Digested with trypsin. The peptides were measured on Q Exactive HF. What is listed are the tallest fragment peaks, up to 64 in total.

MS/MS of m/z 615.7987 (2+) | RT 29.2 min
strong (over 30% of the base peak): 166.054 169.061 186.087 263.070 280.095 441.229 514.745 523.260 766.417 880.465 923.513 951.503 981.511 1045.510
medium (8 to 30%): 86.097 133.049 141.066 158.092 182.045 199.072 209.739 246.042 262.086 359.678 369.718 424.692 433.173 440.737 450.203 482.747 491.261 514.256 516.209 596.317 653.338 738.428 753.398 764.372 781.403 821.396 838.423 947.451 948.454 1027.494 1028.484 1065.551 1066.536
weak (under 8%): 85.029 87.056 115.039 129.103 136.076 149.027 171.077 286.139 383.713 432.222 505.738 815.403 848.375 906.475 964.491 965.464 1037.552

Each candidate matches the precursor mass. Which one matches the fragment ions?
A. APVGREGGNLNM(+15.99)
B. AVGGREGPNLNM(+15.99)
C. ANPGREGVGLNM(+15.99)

C fits best.

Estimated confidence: 0.99
What each peak is:
  86.10 imm. L/I
  87.06 imm. N
  158.09 a2
  166.05 y1
  169.06 b2-NH3
  186.09 b2
  262.09 y2-H2O
  263.07 y2-NH3
  280.10 y2
  286.14 int(EGV)
  433.17 y4-NH3
  450.20 y4
  491.26 y10-CH4SO++
  514.26 y10-H2O++
  514.75 y10-NH3++
  523.26 y10++
  596.32 int(PGREGV)
  753.40 a8
  764.37 b8-NH3
  781.40 b8
  821.40 b9-NH3
  838.42 b9
  923.51 a10
  948.45 y9
  951.50 b10
  981.51 y10-CH4SO
  1027.49 y10-H2O
  1028.48 y10-NH3
  1037.55 a11
  1045.51 y10
  1065.55 b11